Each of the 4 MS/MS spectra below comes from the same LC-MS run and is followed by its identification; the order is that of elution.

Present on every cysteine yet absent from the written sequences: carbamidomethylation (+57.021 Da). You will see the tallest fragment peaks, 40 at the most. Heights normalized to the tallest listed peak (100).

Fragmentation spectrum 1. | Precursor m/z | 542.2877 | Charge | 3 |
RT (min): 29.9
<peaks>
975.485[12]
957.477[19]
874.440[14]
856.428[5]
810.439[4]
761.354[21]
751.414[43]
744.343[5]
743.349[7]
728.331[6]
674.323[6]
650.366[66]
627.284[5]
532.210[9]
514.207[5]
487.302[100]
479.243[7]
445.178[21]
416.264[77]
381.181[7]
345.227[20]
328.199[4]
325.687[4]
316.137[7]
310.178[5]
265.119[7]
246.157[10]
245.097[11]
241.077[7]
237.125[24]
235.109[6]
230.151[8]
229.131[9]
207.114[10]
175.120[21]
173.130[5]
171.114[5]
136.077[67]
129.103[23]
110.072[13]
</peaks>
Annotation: y(1)+ +R 175.120, y(2)+ +A 246.157, y(3)+ +V 345.227, y(4)+ +A 416.264, y(5)+ +A 487.302, y(6)+ +Y 650.366, y(6)++ 325.687, y(7)+ +T 751.414, b(2)+ +TK 230.151, b(6)+ 674.323, b(7)+ +S 761.354, b(7)++ 381.181, b(8)+ +I 874.440, b(9)+ +T 975.485, y(2)-NH3+ 229.131, y(3)-NH3+ 328.199, b(3)-NH3+ 310.178, b(7)-H2O+ 743.349, b(8)-CH4SO+ 810.439, b(8)-H2O+ 856.428, b(9)-H2O+ 957.477, b(9)-H2O++ 479.243, internal-AV 171.114, internal-YA-CO 207.114, internal-YA 235.109, internal-TY-CO 237.125, internal-PM(ox) 245.097, internal-TY 265.119, internal-PM(ox)A 316.137, internal-PM(ox)AE 445.178, internal-PM(ox)AES 532.210, imm. Y 136.077
Sequence: TKPM(ox)AESITYAAVAR 0.98
Bonds covered: 10 of 14 | From protein: Leukocyte-associated immunoglobulin-like receptor 1 (LAIR1, Q6GTX8) | Protein's organism: Homo sapiens

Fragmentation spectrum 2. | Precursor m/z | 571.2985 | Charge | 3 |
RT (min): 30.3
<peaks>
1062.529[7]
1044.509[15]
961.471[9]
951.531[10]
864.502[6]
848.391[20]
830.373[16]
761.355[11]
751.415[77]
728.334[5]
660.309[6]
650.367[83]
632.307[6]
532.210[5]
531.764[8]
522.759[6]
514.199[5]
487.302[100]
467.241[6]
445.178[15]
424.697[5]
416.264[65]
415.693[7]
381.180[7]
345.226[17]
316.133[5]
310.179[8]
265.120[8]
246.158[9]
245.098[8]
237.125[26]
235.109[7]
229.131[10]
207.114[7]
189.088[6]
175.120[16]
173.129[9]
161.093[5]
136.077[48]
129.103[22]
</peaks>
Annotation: y(1)+ +R 175.120, y(2)+ +A 246.158, y(3)+ +V 345.226, y(4)+ +A 416.264, y(5)+ +A 487.302, y(6)+ +Y 650.367, y(7)+ +T 751.415, y(8)+ +I 864.502, y(9)+ +S 951.531, b(2)+ +ST 189.088, b(6)+ 632.307, b(7)+ +E 761.355, b(7)++ 381.180, b(8)+ +S 848.391, b(8)++ 424.697, b(9)+ +I 961.471, b(10)+ +T 1062.529, b(10)++ 531.764, y(2)-NH3+ 229.131, b(8)-H2O+ 830.373, b(8)-H2O++ 415.693, b(10)-H2O+ 1044.509, b(10)-H2O++ 522.759, a(2)+ 161.093, internal-YA-CO 207.114, internal-YA 235.109, internal-TY-CO 237.125, internal-PM(ox) 245.098, internal-TY 265.120, internal-PM(ox)A 316.133, internal-PM(ox)AE 445.178, internal-PM(ox)AES 532.210, imm. Y 136.077
Sequence: STKPM(ox)AESITYAAVAR 0.99
Bonds covered: 11 of 15 | From protein: Leukocyte-associated immunoglobulin-like receptor 1 (LAIR1, Q6GTX8) | Protein's organism: Homo sapiens

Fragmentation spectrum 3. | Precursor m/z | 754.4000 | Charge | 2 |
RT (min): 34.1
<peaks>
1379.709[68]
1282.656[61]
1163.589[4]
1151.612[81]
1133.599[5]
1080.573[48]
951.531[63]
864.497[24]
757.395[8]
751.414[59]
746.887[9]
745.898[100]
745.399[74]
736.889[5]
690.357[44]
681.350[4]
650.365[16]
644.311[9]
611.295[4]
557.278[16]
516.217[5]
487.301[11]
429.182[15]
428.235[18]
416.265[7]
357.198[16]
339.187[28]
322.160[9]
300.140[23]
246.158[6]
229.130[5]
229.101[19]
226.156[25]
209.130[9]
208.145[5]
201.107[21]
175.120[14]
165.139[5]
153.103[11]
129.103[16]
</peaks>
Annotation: y(1)+ +R 175.120, y(2)+ +A 246.158, y(4)+ +AV 416.265, y(5)+ +A 487.301, y(6)+ +Y 650.365, y(7)+ +T 751.414, y(8)+ +I 864.497, y(9)+ +S 951.531, y(10)+ +E 1080.573, y(11)+ +A 1151.612, y(12)+ +M 1282.656, y(13)+ +P 1379.709, y(13)++ 690.357, b(2)+ +KP 226.156, b(3)+ +M 357.198, b(4)+ +A 428.235, b(5)+ +E 557.278, b(6)+ +S 644.311, b(7)+ +I 757.395, b(11)+ 1163.589, y(2)-NH3+ 229.130, y(11)-H2O+ 1133.599, y(13)-H2O++ 681.350, b(2)-H2O+ 208.145, b(2)-NH3+ 209.130, b(3)-H2O+ 339.187, precursor-H2O++ 745.399, precursor-NH3++ 745.898, internal-PM-CO 201.107, internal-PM 229.101, internal-PMA 300.140, internal-PMAE 429.182, internal-PMAES 516.217
Sequence: KPMAESITYAAVAR 0.90
Bonds covered: 13 of 13 | From protein: Leukocyte-associated immunoglobulin-like receptor 1 (LAIR1, Q6GTX8) | Protein's organism: Homo sapiens

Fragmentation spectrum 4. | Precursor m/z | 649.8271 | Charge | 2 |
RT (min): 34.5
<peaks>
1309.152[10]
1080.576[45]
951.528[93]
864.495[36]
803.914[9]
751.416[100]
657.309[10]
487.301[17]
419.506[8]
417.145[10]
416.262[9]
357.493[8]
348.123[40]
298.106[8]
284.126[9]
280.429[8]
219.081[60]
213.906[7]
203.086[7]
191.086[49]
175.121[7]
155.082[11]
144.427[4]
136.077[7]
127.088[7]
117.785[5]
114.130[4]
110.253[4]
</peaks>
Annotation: y(1)+ +R 175.121, y(4)+ +AVA 416.262, y(5)+ +A 487.301, y(7)+ +TY 751.416, y(8)+ +I 864.495, y(9)+ +S 951.528, y(10)+ +E 1080.576, b(2)+ +M(ox)A 219.081, b(3)+ +E 348.123, b(2)-CH4SO+ 155.082, b(3)-CH4SO+ 284.126, b(4)-H2O+ 417.145, a(2)+ 191.086, imm. Y 136.077
Sequence: M(ox)AESITYAAVAR 0.99
Bonds covered: 7 of 11 | From protein: Leukocyte-associated immunoglobulin-like receptor 1 (LAIR1, Q6GTX8) | Protein's organism: Homo sapiens

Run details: Source organism: Homo sapiens. Peptides were fragmented with HCD.